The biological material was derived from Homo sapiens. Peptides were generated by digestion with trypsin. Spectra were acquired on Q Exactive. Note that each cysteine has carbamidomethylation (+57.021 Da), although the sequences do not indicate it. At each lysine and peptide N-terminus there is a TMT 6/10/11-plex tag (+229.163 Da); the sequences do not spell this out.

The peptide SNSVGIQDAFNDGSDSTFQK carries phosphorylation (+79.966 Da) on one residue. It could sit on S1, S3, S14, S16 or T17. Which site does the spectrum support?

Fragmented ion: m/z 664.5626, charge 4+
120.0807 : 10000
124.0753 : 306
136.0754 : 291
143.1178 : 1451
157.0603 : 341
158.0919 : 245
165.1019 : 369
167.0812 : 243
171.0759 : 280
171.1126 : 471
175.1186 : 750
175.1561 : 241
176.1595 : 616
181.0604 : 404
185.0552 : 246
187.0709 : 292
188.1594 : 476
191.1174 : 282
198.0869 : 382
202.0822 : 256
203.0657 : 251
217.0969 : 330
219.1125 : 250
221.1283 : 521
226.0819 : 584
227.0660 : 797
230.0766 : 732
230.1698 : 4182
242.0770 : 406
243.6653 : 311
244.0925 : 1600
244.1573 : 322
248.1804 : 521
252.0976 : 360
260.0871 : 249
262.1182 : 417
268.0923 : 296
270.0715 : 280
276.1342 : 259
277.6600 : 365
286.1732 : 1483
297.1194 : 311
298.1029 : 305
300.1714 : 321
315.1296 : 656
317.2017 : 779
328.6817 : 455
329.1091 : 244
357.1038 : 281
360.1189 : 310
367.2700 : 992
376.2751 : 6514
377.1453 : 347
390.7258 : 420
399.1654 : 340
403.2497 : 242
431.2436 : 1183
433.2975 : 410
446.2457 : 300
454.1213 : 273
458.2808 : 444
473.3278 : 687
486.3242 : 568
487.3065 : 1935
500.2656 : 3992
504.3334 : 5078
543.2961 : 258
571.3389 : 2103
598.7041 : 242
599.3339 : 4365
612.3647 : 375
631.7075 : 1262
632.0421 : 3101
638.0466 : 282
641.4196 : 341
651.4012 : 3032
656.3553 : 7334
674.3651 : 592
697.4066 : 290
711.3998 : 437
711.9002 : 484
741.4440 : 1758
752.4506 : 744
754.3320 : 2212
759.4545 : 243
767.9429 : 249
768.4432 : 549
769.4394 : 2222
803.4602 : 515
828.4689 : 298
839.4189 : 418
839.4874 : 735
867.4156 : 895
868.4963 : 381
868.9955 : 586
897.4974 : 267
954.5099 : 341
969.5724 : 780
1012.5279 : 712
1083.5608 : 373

It is on S3, making the peptide SNS(ph)VGIQDAFNDGSDSTFQK. b1 at 317.2017 and b2 at 431.2436 can be explained by S3 but not by S1. Placement on S3 fits b5 at 754.3320 and b6 at 867.4156; placement on S14 does not. The observation of b5 at 754.3320, y5 at 839.4874 and b6 at 867.4156 is consistent with S3 and inconsistent with S16.

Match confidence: firm
Peak identities: 120.08 [imm(F)] | 143.12 [GI-CO internal] | 171.11 [GI internal] | 185.06 [SD-H2O internal] | 187.07 [DA internal] | 191.12 [AF-CO internal] | 202.08 [ND-CO internal] | 203.07 [SD internal] | 219.11 [AF internal] | 230.08 [ND internal] | 230.17 [cleaved tag] | 242.08 [DGS-H2O internal] | 244.09 [QD internal] | 244.16 [y2-NH3 2+] | 260.09 [DGS internal] | 262.12 [FN internal] | 276.13 [FQ internal] | 315.13 [QDA internal] | 317.20 [b1] | 376.28 [y1] | 377.15 [FND internal] | 403.25 [a2] | 431.24 [b2] | 486.32 [y2-H2O] | 487.31 [y2-NH3] | 500.27 [b3-H3PO4] | 504.33 [y2] | 599.33 [b4-H3PO4] | 651.40 [y3] | 656.36 [b5-H3PO4] | 752.45 [y4] | 754.33 [b5] | 769.44 [b6-H3PO4] | 839.42 [a6] | 839.49 [y5] | 867.42 [b6] | 897.50 [b7-H3PO4] | 954.51 [y6] | 1012.53 [b8-H3PO4] | 1083.56 [b9-H3PO4]